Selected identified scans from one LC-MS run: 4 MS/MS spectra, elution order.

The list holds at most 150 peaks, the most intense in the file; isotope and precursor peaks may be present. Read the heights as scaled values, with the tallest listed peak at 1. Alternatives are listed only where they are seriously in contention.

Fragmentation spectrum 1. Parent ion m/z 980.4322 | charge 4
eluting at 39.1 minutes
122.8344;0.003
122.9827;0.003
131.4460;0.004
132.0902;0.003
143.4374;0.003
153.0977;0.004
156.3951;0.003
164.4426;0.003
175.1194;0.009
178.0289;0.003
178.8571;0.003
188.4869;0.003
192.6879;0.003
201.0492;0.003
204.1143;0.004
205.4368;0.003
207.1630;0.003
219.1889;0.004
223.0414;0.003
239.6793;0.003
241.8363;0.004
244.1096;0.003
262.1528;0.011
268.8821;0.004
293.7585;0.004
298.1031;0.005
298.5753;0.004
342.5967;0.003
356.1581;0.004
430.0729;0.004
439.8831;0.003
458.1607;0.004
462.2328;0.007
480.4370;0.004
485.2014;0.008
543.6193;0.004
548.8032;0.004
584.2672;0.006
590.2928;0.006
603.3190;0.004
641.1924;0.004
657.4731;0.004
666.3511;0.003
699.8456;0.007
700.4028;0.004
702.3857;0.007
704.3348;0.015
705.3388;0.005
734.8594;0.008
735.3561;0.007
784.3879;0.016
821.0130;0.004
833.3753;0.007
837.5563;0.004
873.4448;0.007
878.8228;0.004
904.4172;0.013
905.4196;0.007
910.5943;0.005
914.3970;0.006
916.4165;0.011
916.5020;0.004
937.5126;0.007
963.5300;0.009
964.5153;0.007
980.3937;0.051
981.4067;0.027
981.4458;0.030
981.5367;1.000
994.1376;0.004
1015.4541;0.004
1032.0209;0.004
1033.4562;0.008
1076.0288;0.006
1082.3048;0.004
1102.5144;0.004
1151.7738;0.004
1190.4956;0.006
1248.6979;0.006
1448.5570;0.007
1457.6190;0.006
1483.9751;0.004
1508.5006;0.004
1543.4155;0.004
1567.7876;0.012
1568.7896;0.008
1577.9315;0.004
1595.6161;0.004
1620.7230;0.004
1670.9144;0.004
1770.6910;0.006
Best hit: KAKQEPEVNGGSGDAVPSGNEVSENM(+15.99)EEEAENQAESR
Probability: 90%
Mass error: -2.5 ppm | Cleavages seen: 11 of 36
Peaks accounted for:
m/z 784.3879: b16^2
m/z 704.3348: y6
m/z 904.4172: y8
m/z 1567.7876: b16
m/z 262.1528: y2
m/z 175.1194: y1
m/z 485.2014: int PSGNE
m/z 1033.4562: y9
m/z 1568.7896: b16 13C
m/z 734.8594: b15^2
m/z 735.3561: b15^2 13C
m/z 833.3753: y7
m/z 462.2328: y4
m/z 905.4196: y8 13C
m/z 590.2928: y5
m/z 584.2672: int PSGNEV
m/z 1076.0288: b22^2
m/z 705.3388: y6 13C
m/z 356.1581: int PSGN
m/z 1015.4541: y9-H2O

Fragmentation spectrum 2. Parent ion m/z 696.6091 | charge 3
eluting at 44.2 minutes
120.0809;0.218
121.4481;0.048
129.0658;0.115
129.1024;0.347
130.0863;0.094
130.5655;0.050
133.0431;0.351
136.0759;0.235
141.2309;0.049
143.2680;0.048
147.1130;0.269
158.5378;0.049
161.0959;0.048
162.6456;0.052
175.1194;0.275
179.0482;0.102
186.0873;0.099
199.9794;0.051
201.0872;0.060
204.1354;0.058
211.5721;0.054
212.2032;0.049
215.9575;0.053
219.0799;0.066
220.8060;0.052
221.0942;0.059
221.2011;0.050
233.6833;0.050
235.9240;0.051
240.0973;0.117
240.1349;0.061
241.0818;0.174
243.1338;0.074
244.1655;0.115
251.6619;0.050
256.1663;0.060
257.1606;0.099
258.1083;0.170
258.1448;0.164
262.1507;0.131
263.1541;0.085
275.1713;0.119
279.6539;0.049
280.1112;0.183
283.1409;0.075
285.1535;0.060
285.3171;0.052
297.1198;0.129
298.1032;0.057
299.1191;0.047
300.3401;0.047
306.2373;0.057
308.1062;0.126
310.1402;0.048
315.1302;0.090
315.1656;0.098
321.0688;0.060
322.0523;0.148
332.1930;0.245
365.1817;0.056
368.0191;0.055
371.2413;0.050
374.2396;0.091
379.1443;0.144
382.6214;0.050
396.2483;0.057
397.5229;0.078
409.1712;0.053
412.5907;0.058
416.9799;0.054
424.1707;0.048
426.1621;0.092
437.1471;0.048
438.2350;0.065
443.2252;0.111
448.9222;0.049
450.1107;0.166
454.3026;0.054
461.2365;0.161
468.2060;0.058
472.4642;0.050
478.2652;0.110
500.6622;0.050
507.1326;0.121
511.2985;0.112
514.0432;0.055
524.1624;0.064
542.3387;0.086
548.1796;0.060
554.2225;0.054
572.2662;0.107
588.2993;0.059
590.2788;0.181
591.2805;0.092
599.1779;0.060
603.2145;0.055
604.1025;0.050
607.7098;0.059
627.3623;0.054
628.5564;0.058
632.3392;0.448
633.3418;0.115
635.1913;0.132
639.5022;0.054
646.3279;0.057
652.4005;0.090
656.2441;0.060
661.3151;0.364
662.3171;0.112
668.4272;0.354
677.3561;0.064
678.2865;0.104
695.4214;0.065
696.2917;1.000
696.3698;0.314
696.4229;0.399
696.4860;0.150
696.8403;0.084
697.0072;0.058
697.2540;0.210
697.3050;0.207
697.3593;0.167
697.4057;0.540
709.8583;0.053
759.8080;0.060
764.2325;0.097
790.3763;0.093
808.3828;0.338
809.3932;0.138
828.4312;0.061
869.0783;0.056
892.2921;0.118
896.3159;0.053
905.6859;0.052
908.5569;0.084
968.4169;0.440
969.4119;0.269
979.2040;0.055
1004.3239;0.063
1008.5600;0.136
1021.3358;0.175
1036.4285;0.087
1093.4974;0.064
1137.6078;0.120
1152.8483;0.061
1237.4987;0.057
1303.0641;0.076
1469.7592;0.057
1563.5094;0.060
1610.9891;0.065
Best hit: C(+57.02)C(+57.02)Q(+0.98)GQEQEVC(+57.02)FAEEGQK
Probability: 98%
Mass error: +1.2 ppm | Cleavages seen: 15 of 16
Peaks accounted for:
m/z 968.4169: y8
m/z 661.3151: y6
m/z 133.0431: a1
m/z 129.1024: y1-H2O
m/z 808.3828: y7
m/z 969.4119: y8 13C
m/z 147.1130: y1
m/z 332.1930: y3
m/z 120.0809: F immonium
m/z 590.2788: y5
m/z 1021.3358: b8
m/z 450.1107: b3
m/z 258.1448: y2-NH3
m/z 461.2365: y4
m/z 379.1443: int C(+57.02)FA
m/z 809.3932: y7 13C
m/z 635.1913: b5
m/z 507.1326: b4
m/z 275.1713: y2
m/z 892.2921: b7
m/z 662.3171: y6 13C
m/z 443.2252: y4-H2O
m/z 572.2662: y5-H2O
m/z 257.1606: y2-H2O
m/z 315.1656: y3-NH3
m/z 764.2325: b6
m/z 130.0863: y1-NH3
m/z 790.3763: y7-H2O
m/z 591.2805: y5 13C
m/z 315.1302: int Q(+0.98)GQ
m/z 321.0688: b2

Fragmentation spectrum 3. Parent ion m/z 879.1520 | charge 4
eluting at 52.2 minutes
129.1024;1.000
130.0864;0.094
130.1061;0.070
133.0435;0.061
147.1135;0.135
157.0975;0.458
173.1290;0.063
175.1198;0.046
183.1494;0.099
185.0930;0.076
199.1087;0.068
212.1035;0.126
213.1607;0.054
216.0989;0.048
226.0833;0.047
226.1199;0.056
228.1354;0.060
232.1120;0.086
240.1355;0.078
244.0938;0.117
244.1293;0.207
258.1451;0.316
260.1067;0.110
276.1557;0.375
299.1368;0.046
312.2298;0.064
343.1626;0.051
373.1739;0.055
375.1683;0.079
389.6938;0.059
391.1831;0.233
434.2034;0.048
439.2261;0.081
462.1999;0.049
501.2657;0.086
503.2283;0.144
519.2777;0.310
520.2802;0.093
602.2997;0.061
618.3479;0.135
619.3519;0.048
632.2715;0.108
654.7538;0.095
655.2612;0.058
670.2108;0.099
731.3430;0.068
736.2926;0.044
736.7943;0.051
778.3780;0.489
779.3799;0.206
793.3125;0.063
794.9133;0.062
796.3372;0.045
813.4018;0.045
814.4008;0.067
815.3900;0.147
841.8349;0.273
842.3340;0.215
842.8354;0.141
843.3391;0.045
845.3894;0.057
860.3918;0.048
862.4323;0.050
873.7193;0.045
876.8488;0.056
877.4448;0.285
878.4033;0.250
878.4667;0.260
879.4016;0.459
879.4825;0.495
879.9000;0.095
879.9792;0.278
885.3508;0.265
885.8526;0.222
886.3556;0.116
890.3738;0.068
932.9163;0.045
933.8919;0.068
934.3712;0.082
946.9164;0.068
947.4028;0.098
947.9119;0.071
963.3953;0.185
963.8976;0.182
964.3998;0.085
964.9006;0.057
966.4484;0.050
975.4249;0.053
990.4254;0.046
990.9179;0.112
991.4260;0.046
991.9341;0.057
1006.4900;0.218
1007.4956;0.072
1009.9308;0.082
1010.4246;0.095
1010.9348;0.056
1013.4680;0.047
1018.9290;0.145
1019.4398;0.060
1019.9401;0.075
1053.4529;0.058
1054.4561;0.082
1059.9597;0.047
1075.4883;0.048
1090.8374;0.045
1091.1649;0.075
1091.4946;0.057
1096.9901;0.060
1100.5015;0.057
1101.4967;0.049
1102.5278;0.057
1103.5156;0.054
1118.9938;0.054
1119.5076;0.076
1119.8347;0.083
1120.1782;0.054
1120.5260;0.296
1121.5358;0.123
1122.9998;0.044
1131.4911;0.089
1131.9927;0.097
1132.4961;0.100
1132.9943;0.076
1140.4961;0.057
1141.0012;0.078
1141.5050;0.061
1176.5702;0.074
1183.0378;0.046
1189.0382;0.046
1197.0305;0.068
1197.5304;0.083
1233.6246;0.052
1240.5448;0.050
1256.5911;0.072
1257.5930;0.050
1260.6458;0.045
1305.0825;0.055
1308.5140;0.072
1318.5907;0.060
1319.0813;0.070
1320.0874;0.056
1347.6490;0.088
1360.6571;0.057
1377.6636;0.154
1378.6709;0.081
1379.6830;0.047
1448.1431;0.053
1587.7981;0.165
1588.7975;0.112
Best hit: GVSPNYPRPC(+57.02)QPC(+57.02)HC(+57.02)DPIGSLNEVC(+57.02)VKDEK with an M+1 precursor
Probability: 90%
Cleavages seen: 16 of 29
Peaks accounted for:
m/z 129.1024: a2
m/z 778.3780: y6
m/z 157.0975: b2
m/z 276.1557: y2
m/z 258.1451: y2-H2O
m/z 519.2777: y4
m/z 1120.5260: y9
m/z 877.4448: y7
m/z 391.1831: y3
m/z 1006.4900: y8
m/z 244.1293: b3
m/z 779.3799: y6 13C
m/z 963.3953: b16^2
m/z 963.8976: b16^2 13C
m/z 1587.7981: y14
m/z 1377.6636: y12
m/z 503.2283: int C(+57.02)VKD
m/z 147.1135: y1
m/z 618.3479: y5
m/z 212.1035: int PN
m/z 1121.5358: y9 13C
m/z 244.0938: int NE
m/z 1588.7975: y14 13C
m/z 260.1067: int VC(+57.02)
m/z 1132.4961: b20-H2O^2 13C2
m/z 670.2108: int PC(+57.02)HC(+57.02)D
m/z 1131.9927: b20-H2O^2 13C
m/z 130.0864: y1-NH3
m/z 520.2802: y4 13C
m/z 1131.4911: b20-H2O^2
m/z 232.1120: int VC(+57.02)-CO
m/z 501.2657: y4-H2O
m/z 964.3998: b16^2 13C2
m/z 1197.5304: b21^2 13C
m/z 1378.6709: y12 13C
m/z 439.2261: y7^2
m/z 375.1683: int PNY
m/z 1141.0012: b20^2 13C
m/z 1132.9943: b20-H2O^2 13C3
m/z 185.0930: int SP
m/z 1007.4956: y8 13C
m/z 1256.5911: b11
m/z 1319.0813: b23^2 13C
m/z 130.1061: a2 13C
m/z 1197.0305: b21^2
m/z 1141.5050: b20^2 13C2
m/z 133.0435: C(cam) immonium
m/z 1318.5907: b23^2
m/z 1096.9901: b19^2
m/z 228.1354: int LN
m/z 389.6938: y6^2
m/z 964.9006: b16^2 13C3
m/z 1102.5278: y9-H2O
m/z 1140.4961: b20^2
m/z 1360.6571: y12-NH3
m/z 226.1199: b3-H2O
m/z 373.1739: y3-H2O
m/z 1103.5156: y9-NH3
m/z 1448.1431: b25^2
m/z 1233.6246: y10
m/z 343.1626: int NEV
m/z 1257.5930: b11 13C
m/z 462.1999: int SPNY
m/z 216.0989: int NE-CO
m/z 619.3519: y5 13C
m/z 226.0833: int NE-H2O
m/z 1379.6830: y12 13C2
m/z 1059.9597: b18-NH3^2
m/z 299.1368: int SPN

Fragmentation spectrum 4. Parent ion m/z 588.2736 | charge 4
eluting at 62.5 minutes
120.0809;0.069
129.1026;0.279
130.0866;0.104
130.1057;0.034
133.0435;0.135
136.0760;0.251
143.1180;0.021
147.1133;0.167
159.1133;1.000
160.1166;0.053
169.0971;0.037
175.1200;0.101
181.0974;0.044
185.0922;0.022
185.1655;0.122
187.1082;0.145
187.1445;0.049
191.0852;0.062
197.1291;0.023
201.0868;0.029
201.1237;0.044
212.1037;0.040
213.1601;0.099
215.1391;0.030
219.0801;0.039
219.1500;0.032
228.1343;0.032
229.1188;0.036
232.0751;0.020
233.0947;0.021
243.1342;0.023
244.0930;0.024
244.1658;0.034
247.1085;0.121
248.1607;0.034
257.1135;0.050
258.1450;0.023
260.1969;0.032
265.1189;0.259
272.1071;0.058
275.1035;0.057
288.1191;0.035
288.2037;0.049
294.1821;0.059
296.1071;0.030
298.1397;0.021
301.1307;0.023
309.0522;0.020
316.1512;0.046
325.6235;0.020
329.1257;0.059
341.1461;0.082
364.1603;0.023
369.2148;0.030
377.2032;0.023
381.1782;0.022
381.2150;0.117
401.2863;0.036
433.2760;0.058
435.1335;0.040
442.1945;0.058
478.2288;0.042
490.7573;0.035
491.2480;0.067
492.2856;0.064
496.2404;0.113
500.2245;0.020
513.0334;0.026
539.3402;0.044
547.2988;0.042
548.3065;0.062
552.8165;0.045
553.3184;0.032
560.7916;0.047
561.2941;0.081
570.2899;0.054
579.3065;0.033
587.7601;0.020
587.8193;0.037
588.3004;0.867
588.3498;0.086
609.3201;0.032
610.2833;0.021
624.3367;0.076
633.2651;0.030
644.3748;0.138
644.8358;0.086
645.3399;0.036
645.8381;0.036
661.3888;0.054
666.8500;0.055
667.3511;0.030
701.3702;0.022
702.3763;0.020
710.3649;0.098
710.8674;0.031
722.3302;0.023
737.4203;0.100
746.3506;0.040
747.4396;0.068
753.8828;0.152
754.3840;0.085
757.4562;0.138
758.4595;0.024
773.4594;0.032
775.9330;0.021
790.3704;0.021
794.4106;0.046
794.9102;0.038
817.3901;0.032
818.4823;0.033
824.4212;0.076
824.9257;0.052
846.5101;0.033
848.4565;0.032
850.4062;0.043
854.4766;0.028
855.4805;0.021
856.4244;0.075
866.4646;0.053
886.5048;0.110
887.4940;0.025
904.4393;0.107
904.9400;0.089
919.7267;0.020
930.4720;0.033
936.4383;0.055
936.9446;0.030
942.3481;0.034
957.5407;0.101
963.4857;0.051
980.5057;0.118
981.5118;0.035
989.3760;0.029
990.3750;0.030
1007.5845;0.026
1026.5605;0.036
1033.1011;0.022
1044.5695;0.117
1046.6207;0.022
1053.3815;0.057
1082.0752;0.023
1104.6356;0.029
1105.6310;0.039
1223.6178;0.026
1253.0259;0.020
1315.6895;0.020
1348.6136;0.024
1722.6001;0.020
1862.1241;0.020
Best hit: SVEYC(+57.02)AM(+15.99)RDEINELKDSFK
Probability: 99%
Mass error: +1.5 ppm | Cleavages seen: 13 of 18
Peaks accounted for:
m/z 159.1133: a2
m/z 129.1026: y1-H2O
m/z 136.0760: Y immonium
m/z 147.1133: y1
m/z 187.1082: b2
m/z 133.0435: C(cam) immonium
m/z 980.5057: y8
m/z 381.2150: y3
m/z 496.2404: y4
m/z 904.4393: y15-CH4SO^2
m/z 130.0866: y1-NH3
m/z 737.4203: y6
m/z 904.9400: y15-CH4SO^2 13C
m/z 824.4212: y14-CH4SO^2
m/z 624.3367: y5
m/z 856.4244: y14^2
m/z 120.0809: F immonium
m/z 294.1821: y2
m/z 936.4383: y15^2
m/z 160.1166: a2 13C
m/z 866.4646: y7
m/z 824.9257: y14-CH4SO^2 13C
m/z 963.4857: y8-NH3
m/z 316.1512: b3
m/z 478.2288: y4-H2O
m/z 547.2988: y9^2
m/z 169.0971: b2-H2O
m/z 981.5118: y8 13C
m/z 490.7573: y8^2
m/z 130.1057: y1-H2O 13C
m/z 848.4565: y7-H2O
m/z 369.2148: y6^2
m/z 936.9446: y15^2 13C
m/z 298.1397: b3-H2O

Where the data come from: Source species: Homo sapiens. Recorded for this sample: clinical group: histologically normal; time: fetal; material: heart; extract: basic reversed-phase peptide fractionation; method: basic reversed-phase fractionation, LTQ Orbitrap Elite; fraction: 16. Digestion enzyme: trypsin. The experiment used HCD for fragmentation.